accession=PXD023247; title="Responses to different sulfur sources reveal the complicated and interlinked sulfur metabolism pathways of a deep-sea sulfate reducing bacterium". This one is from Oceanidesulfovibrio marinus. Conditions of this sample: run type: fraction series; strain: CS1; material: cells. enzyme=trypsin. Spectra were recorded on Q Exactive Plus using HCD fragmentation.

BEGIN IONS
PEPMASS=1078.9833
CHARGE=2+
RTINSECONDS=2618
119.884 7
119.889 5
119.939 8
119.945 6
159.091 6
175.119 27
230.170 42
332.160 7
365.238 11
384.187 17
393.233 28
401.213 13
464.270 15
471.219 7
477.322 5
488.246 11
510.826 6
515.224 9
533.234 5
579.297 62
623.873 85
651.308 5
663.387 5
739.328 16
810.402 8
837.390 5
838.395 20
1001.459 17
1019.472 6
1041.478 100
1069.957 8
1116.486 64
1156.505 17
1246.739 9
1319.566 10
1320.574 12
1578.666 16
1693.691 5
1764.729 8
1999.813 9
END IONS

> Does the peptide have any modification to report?
Yes, specifically a TMT 6/10/11-plex tag on the N-terminus, carbamidomethylation on C4 and deamidation on N7.

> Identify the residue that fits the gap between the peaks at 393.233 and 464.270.
They sit 71.037 apart, and that matches alanine (A) (residue mass 71.037).

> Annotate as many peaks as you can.
y8+ = 1041.478; b7+ = 1116.486; b3+ = 579.297; cleaved tag = 230.170; b1+ = 393.233; y1+ = 175.119; b5+ = 838.395; y3-NH3+ = 384.187; y9+ = 1156.505; b6+ = 1001.459; y12+ = 1578.666; b4+ = 739.328; b2+ = 464.270; y3+ = 401.213; b9+ = 1320.574; a1+ = 365.238; y4+ = 488.246; y10+ = 1319.566; y14+ = 1764.729; a5+ = 810.402; y4-NH3+ = 471.219; imm(W) = 159.091; y5+ = 651.308; y13+ = 1693.691; y6+ = 837.390

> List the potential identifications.
[TMT6plex]-YADC[Carbamidomethyl]VYN[Deamidated]GFWYSPER
Chance of being right: 0.99
Other possibilities: none in contention